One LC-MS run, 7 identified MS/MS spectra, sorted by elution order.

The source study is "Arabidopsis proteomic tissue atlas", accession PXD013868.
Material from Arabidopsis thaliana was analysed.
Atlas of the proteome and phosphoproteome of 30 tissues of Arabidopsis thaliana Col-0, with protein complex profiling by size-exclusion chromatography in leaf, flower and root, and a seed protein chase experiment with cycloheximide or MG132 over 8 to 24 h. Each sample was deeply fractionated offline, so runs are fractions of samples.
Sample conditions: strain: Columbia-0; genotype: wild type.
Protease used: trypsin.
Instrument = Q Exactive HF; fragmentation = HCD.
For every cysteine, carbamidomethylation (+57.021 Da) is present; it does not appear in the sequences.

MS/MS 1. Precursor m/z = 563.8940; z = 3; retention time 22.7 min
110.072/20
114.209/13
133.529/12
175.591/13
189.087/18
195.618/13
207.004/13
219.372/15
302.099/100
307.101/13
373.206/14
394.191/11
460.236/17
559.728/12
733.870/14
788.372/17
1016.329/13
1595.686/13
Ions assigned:
immonium H	110.072
a2	189.087
y4	460.236
y7	788.372
y3	373.206
b9	1016.329
Call: DTSHDCDANVDSPEK
Reliability: fairly confident, 90%
Other possibilities: none
Molecular formula: C65H100N20O31S | Bonds covered: 4 of 14 | Observed mass: 1688.660 Da

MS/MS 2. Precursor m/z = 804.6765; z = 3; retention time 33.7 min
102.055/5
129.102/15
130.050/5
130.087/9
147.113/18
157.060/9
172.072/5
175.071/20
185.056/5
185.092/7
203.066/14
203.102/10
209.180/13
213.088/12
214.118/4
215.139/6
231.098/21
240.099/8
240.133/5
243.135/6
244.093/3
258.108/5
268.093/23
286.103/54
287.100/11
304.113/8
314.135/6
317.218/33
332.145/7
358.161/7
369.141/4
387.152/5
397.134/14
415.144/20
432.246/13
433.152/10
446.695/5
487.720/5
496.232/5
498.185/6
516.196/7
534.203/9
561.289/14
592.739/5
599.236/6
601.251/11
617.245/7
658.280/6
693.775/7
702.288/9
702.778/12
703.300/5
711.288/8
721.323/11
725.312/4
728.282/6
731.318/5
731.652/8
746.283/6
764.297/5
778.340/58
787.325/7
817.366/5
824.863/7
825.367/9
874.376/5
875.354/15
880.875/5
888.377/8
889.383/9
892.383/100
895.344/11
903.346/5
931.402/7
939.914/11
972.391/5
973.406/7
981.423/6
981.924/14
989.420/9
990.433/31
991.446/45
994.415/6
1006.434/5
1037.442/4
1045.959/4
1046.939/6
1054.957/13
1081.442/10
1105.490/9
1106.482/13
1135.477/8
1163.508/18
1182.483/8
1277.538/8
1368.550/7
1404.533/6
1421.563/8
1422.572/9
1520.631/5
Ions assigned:
b8	892.383
y7	778.340
b3-18	286.103
y9	991.446
y3	317.218
y18^2	990.433
int TE	231.098
b4-18	415.144
a2	175.071
y1	147.113
y11	1163.508
b8-17	875.354
y1-18	129.102
y5	561.289
b2	203.066
y18-17^2	981.924
y4	432.246
y19^2	1054.957
y10	1106.482
b13-17^2	702.778
int TE-18	213.088
y17^2	939.914
y6	721.323
int NGD	287.100
b4	433.152
int TT	203.102
b5	534.203
b9-17	989.420
y20^2	1105.490
b13-18^2	702.288
y16^2	889.383
b13 13C	1422.572
y15^2 13C	825.367
y1-17	130.087
b10	1135.477
y12	1277.538
b13^2	711.288
b3	304.113
b13	1421.563
int TET	332.145
y15^2	824.863
b5-18	516.196
y17-17^2	931.402
b6-18	617.245
int TT-18	185.092
y18-18^2	981.423
b7-18	746.283
int TET-18	314.135
b13-17	1404.533
y16-17^2	880.875
b2-18	185.056
int NG	172.072
y6-18	703.300
b14	1520.631
b8-18	874.376
b8^2	446.695
y9^2	496.232
b9	1006.434
b7	764.297
y9-17^2	487.720
immonium E	102.055
int VN	214.118
y19-18^2	1045.959
int NE	244.093
Call: DSTETTEKNENGDVNGCEDGLK
Reliability: confident, 99%
Other possibilities: none
Molecular formula: C93H150N28O45S | Bonds covered: 19 of 21 | Observed mass: 2411.008 Da

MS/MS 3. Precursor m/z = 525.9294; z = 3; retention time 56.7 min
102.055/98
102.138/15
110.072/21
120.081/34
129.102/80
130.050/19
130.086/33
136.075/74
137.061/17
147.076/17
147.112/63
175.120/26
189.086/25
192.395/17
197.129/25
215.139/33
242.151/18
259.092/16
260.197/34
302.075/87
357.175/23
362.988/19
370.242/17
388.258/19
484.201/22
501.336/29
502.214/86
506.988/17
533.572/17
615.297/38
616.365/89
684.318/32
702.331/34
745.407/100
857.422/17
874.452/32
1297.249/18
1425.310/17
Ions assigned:
y6	745.407
immonium E	102.055
y5	616.365
b4	502.214
y1-18	129.102
y1	147.112
b5	615.297
y2	260.197
b6	702.331
y1-17	130.086
b6-18	684.318
y7	874.452
y4	501.336
int DLQ	357.175
b4-18	484.201
y3	388.258
int LQ	242.151
y3-18	370.242
y7-17	857.422
int EE	259.092
Call: KEEDLSEEDLQLK
Reliability: confident, 99%
Other possibilities: none
Molecular formula: C66H110N16O28 | Bonds covered: 9 of 12 | Observed mass: 1574.766 Da

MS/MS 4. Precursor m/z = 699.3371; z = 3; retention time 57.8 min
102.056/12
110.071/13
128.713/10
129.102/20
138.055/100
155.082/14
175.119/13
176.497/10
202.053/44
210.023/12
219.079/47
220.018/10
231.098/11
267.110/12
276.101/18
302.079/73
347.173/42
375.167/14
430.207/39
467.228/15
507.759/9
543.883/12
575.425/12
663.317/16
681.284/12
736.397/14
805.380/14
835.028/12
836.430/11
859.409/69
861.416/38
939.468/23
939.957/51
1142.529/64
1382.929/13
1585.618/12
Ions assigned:
y7	859.409
y10	1142.529
b2	219.079
a4	347.173
y7^2	430.207
y15^2	861.416
y17^2	939.468
b3	276.101
b4	375.167
b2-64	155.082
immonium H	110.071
y1	175.119
immonium E	102.056
Call: AM(+15.99)GVIVTHEPGEPETEEVR
Reliability: fairly confident, 90%
Other possibilities: none
Molecular formula: C88H142N24O33S | Bonds covered: 6 of 18 | Observed mass: 2094.989 Da

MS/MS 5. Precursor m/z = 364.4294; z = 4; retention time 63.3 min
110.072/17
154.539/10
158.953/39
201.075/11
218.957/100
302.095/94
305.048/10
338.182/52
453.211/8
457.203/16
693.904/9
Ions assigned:
y2	338.182
immonium H	110.072
y6^2	457.203
y3	453.211
Call: M(+15.99)LAPLHWHDYR
Reliability: fairly confident, 90%
Other possibilities: none
Molecular formula: C67H95N19O16S | Bonds covered: 3 of 10 | Observed mass: 1453.688 Da

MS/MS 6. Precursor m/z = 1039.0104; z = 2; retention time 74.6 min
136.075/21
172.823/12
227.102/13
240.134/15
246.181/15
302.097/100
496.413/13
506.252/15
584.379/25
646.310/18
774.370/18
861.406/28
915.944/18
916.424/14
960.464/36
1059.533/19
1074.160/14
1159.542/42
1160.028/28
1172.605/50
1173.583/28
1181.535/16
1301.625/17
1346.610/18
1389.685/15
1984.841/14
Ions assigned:
y12	1172.605
y10	960.464
y9	861.406
y11	1059.533
y6	646.310
y18^2	915.944
y8	774.370
Call: FVPETSDELVVSGAGDAEVR
Reliability: fairly confident, 90%
Other possibilities: none
Molecular formula: C89H141N23O34 | Bonds covered: 7 of 19 | Observed mass: 2076.006 Da

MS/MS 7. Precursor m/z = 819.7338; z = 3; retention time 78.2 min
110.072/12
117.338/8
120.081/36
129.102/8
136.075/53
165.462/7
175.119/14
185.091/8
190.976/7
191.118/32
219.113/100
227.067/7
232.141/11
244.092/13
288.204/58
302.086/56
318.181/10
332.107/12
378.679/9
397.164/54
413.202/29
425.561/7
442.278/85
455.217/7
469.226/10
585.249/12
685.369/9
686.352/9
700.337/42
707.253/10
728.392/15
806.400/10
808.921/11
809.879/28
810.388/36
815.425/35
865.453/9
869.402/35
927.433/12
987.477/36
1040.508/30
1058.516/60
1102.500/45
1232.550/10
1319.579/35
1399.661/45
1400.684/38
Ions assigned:
b10	1058.516
y2	288.204
immonium Y	136.075
y13	1399.661
y10	1102.500
y13^2	700.337
y9	987.477
y7	815.425
b10-18	1040.508
int PSLD	413.202
y6	728.392
y1	175.119
int GGE	244.092
int PSLDGD	585.249
immonium H	110.072
b9-18	927.433
Call: HKGGEVYSSLPSLDGDSPDLDIR
Reliability: fairly confident, 90%
Other possibilities: none
Molecular formula: C105H165N29O39 | Bonds covered: 7 of 22 | Observed mass: 2456.180 Da